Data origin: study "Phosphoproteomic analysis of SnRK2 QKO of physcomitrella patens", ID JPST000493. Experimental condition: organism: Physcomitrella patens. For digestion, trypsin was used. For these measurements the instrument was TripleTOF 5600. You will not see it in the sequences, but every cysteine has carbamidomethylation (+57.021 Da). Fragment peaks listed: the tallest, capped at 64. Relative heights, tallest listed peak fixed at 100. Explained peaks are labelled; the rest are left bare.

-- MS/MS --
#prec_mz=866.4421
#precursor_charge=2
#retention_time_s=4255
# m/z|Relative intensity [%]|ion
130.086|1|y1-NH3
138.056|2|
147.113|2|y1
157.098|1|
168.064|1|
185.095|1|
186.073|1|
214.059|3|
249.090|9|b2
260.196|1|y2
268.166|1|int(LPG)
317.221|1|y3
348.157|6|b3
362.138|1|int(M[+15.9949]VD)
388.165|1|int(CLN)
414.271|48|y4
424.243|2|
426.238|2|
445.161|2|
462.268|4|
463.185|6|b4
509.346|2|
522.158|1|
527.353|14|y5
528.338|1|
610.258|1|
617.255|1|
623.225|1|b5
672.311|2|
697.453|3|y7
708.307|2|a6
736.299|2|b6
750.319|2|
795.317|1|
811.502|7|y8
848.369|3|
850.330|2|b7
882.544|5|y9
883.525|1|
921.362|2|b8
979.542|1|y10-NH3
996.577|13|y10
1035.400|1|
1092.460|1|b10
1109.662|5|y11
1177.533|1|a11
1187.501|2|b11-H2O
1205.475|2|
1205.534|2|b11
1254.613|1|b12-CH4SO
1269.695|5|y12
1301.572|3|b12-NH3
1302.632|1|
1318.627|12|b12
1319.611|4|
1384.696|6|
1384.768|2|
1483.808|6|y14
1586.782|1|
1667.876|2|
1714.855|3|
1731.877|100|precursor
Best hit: TM[+15.9949]VDCLNANGILPGIK (prob. 0.50); alternatively TM[+15.9949]VDCLNANGIIPGIK (prob. 0.50)
Mass alone cannot separate the I and L versions.
Neutral mass: 1730.870 Da